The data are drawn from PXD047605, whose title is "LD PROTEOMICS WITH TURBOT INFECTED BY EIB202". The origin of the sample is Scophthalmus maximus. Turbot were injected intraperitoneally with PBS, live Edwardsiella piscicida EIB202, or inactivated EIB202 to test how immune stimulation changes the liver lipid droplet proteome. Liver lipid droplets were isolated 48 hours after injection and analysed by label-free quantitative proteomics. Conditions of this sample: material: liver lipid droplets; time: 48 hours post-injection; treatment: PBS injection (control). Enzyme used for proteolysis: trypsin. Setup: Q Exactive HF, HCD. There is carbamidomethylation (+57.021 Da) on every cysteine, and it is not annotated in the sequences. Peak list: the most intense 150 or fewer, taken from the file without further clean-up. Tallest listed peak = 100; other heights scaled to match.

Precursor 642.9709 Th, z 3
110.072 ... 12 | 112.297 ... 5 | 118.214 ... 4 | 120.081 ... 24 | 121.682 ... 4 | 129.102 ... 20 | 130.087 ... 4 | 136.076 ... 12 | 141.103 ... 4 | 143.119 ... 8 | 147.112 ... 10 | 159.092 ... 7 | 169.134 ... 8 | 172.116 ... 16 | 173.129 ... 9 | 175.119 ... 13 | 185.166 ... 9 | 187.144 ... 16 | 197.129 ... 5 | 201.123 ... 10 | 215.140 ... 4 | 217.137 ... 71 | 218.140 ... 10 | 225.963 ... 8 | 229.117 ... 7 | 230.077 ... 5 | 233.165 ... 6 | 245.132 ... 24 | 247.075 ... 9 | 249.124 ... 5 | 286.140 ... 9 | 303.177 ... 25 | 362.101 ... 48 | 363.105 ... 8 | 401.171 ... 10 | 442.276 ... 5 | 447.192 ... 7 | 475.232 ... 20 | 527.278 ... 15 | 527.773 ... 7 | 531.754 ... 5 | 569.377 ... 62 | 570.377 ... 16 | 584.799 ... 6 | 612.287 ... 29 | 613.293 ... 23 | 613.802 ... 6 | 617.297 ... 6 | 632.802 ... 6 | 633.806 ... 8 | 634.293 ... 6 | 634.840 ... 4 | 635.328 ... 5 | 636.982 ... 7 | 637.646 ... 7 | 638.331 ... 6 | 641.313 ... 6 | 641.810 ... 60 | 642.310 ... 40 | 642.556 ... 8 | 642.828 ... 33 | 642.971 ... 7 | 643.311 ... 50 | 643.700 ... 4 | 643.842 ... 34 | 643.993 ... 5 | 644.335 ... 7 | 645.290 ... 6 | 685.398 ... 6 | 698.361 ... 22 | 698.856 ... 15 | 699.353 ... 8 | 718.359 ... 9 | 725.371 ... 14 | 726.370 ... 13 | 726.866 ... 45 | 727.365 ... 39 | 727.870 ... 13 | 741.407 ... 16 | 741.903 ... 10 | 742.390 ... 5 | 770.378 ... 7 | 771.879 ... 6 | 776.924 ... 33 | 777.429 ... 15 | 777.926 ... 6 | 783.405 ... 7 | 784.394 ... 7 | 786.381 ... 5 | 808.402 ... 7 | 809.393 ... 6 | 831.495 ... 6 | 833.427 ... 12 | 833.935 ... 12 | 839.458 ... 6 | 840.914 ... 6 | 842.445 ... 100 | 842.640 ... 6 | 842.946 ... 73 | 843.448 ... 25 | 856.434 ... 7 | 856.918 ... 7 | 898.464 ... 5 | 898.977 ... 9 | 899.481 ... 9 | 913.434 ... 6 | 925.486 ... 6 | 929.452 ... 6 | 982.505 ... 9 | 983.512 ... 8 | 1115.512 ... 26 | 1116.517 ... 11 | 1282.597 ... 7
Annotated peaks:
H immonium 110.072
y1 175.119
int(GGD) 230.077
b2 247.075
int(DLG) 286.140
y3 303.177
b3 362.101
b3 M+1 363.105
y5 475.232
y11^2+ 527.278
y12^2+ 584.799
y6 612.287
y6 M+1 613.293
a6 617.297
y14-H2O^2+ 632.802
precursor^3+ 642.971
b6 645.290
y15^2+ 698.361
y16-NH3^2+ 718.359
y7 725.371
y7 M+1 726.370
y16^2+ 726.866
y16^2+ M+1 727.365
y16^2+ M+2 727.870
y17^2+ 783.405
y18^2+ 840.914
y9 925.486
y10 982.505
y10 M+1 983.512
y14 1282.597
Candidate: MDDLGLGGDAGSLLHGN(deam)AGR [0.98]
Mods: deamidation on N17 | Monoisotopic mass: 1925.8901 Da | Precursor error: +0.4 ppm | Explained intensity: 27% | Order not fixed by the main ion series: M1-D2, S12-L13, G16-N17, A18-G19